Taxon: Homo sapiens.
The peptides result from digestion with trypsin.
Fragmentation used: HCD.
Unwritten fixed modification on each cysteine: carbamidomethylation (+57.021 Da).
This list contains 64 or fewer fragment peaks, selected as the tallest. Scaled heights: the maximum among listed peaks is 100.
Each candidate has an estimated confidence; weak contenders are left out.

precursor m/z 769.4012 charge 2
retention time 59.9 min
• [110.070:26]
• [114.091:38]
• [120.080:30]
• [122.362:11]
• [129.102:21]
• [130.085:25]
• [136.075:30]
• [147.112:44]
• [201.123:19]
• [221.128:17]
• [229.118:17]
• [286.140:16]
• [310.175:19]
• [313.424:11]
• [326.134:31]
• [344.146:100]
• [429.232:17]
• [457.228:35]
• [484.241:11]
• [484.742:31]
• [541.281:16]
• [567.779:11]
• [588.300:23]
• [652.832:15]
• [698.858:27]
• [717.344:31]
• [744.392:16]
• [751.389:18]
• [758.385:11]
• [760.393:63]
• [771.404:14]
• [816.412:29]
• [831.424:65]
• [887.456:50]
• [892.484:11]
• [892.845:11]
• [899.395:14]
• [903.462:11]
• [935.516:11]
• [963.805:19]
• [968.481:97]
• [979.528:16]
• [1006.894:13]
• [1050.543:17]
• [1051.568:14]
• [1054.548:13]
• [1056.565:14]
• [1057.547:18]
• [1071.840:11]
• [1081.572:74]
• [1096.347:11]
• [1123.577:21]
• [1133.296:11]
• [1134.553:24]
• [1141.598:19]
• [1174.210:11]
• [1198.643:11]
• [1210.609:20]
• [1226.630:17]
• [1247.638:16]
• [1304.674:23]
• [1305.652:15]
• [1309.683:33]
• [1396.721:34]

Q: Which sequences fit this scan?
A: [Acetyl]-VSDILHSIFSSYK
Certainty: confident, 99%

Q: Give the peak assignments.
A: 344.146: b3, 968.481: y8, 1081.572: y9, 831.424: y7, 760.393: precursor-H2O++, 147.112: y1, 114.091: a1, 457.228: b4, 1396.721: y12, 1309.683: y11, 326.134: b3-H2O, 484.742: y8++, 120.080: immonium F, 136.075: immonium Y, 698.858: y12++, 110.070: immonium H, 130.085: y1-NH3, 129.102: y1-H2O, 1123.577: b10-H2O, 1210.609: b11-H2O, 201.123: a2, 310.175: y2, 1141.598: b10, 229.118: b2, 429.232: a4, 744.392: y6, 541.281: y9++, 1054.548: b9, 484.241: y4

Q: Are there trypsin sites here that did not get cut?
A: It has none.